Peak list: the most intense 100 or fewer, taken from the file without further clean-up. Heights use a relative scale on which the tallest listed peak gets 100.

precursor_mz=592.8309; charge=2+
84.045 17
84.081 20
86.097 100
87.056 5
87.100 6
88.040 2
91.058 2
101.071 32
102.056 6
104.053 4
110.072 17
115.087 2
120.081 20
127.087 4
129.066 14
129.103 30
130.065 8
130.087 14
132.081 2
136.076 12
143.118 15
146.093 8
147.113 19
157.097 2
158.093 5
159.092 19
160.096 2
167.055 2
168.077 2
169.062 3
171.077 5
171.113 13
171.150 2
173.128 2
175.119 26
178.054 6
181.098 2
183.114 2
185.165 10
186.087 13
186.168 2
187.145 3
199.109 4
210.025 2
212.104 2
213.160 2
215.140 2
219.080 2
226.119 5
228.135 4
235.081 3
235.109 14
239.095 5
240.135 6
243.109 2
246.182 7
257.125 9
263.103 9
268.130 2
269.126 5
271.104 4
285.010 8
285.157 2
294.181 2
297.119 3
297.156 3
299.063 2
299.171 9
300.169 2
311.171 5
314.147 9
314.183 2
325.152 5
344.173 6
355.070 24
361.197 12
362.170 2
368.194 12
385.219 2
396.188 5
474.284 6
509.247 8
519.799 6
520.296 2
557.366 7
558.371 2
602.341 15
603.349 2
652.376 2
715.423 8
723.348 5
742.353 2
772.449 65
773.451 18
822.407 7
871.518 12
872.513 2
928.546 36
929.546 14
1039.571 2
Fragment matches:
175.119 y1 +R
361.197 y2 +W
474.284 y3 +I
602.341 y4 +Q
715.423 y5 +I
772.449 y6 +G
871.518 y7 +V
928.546 y8 +G
129.066 b2 +AG
257.125 b3 +Q
314.147 b4 +G
158.093 y1-NH3
344.173 y2-NH3
1039.571 y9-NH3
297.119 b4-NH3
396.188 b5-NH3
101.071 a2
129.103 internal GV-CO
143.118 internal GI-CO
157.097 internal GV
171.113 internal GI
186.087 internal GQ
243.109 internal GQG
285.157 internal QGV
299.171 internal GIQ
300.169 internal IW
84.045 immonium Q-NH3
86.097 immonium L/I
159.092 immonium W
87.100 immonium L/I+i
160.096 immonium W+i
603.349 y4+i
773.451 y6+i
872.513 y7+i
929.546 y8+i
What it could be:
1. AGQGVGIQIWR (very strong)
Modified residues: none; Molecular formula: C53H85N17O14; Intensity explained: 59%; Cleavages seen: 9 of 10; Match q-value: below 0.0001; Organism: Dreissena polymorpha; Neutral mass: 1183.647 Da

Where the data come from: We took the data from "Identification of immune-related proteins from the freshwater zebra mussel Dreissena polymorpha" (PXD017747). The sample was prepared from Dreissena polymorpha. Enzymatic digestion was performed using trypsin. Source instrument: Q Exactive HF.